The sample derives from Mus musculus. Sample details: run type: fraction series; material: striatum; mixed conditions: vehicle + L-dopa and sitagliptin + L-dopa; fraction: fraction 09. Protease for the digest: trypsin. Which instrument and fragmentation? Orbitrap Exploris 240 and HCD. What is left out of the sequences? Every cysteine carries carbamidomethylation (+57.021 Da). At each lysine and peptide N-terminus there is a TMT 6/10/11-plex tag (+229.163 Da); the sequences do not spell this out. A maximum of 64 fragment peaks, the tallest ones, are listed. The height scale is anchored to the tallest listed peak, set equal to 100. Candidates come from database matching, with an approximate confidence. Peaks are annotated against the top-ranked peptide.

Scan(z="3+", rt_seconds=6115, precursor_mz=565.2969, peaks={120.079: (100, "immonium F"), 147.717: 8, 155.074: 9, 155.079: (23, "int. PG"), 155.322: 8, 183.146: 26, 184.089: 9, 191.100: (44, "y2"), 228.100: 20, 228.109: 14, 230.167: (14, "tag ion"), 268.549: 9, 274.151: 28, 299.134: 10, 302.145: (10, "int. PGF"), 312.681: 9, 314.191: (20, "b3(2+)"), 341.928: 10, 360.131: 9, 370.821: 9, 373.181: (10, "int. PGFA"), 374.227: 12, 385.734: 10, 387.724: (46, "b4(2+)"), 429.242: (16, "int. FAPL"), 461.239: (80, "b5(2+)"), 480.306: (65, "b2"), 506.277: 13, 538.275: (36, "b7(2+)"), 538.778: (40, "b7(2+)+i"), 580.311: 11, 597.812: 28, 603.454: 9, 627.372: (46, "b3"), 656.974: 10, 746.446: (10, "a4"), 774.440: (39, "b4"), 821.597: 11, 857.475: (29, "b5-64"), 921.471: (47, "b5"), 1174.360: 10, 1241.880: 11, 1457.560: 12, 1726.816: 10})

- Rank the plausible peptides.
  #1 LHFFM[Oxidation]PGFAPLTA (99%)

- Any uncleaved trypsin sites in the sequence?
  Count: 0.

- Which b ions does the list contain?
  b2, b3, b4, b5 and b7.

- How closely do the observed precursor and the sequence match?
  From the calculated m/z, 565.3040, an error of -12.5 ppm follows.

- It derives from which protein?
  Tubulin beta-3 chain (Tubb3, Q9ERD7), residues 263 to 275 (not unique: other genes encoding it, 2).